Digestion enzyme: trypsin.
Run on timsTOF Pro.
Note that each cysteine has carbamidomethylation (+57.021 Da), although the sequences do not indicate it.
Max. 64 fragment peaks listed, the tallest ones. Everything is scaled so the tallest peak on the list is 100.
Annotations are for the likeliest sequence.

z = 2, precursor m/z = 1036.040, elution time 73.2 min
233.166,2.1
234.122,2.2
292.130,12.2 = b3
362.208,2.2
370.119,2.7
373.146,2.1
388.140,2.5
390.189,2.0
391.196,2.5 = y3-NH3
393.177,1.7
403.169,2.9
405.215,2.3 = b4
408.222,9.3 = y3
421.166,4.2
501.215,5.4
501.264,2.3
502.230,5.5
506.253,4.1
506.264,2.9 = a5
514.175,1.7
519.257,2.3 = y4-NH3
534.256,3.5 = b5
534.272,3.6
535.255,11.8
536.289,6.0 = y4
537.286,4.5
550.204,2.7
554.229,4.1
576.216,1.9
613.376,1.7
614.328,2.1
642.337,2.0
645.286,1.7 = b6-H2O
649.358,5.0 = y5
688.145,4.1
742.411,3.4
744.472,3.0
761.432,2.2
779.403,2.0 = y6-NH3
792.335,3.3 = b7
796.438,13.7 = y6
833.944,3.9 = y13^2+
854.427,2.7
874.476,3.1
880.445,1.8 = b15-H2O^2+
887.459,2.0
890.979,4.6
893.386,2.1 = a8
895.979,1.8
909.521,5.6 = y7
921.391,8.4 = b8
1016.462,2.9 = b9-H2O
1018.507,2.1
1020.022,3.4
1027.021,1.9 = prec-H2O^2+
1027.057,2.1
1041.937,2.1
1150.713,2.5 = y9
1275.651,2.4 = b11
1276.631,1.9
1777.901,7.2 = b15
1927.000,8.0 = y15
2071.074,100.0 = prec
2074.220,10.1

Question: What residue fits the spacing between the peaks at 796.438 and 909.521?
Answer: A residue mass of 113.084, that of leucine or isoleucine (L/I), matches the observed gap of 113.083.

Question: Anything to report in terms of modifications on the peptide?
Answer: No, none to report.

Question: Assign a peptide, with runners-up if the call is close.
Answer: SGFIEEEELKLFLQNFK
P(correct): 99%
Could also be: n/a

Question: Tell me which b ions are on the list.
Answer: b3, b4, b5, b7, b8, b11 and b15.